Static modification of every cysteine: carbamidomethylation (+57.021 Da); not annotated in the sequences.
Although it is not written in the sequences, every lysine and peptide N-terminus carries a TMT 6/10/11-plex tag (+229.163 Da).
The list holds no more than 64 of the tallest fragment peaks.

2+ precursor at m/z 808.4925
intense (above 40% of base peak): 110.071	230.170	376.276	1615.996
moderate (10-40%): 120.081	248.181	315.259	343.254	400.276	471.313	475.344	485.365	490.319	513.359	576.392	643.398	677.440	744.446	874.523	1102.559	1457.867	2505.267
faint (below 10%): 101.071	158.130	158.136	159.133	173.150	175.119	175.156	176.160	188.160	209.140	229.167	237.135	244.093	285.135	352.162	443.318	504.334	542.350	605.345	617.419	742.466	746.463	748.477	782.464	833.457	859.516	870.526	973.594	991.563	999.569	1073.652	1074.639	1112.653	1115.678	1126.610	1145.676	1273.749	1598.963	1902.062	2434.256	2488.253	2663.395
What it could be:
1. LQATVQELQK | near certain, 99%
Modifications: only the fixed ones; Formula: C66[13C]8H128N16[15N]2O21; Monoisotopic mass: 1614.9711 Da; Error: -0.4 ppm; Cleavages seen: 9 of 9; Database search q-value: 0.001; Protein match: Coronin-1A (CORO1A, P31146); Organism: Homo sapiens; Neutral mass: 1614.970 Da; Stretches of unproven order: none
Identified fragments:
376.276	y1
504.334	y2
617.419	y3
746.463	y4
874.523	y5
973.594	y6
1074.639	y7
1145.676	y8
343.254	b1
471.313	b2
542.350	b3
643.398	b4
742.466	b5
870.526	b6
999.569	b7
1112.653	b8
315.259	a1
443.318	a2
101.071	immonium Q
230.170	whole tag

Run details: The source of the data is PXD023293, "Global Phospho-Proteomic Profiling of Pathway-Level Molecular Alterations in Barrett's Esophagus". The sample analysed here came from Homo sapiens. Sample conditions: material: esophageal biopsy; multiplexed: Barrett's esophagus, paired adjacent normal and non-Barrett's control biopsies. Protease for the digest: trypsin. Spectrometer: Q Exactive HF-X. Note that fragments of known charge are reported as if singly charged.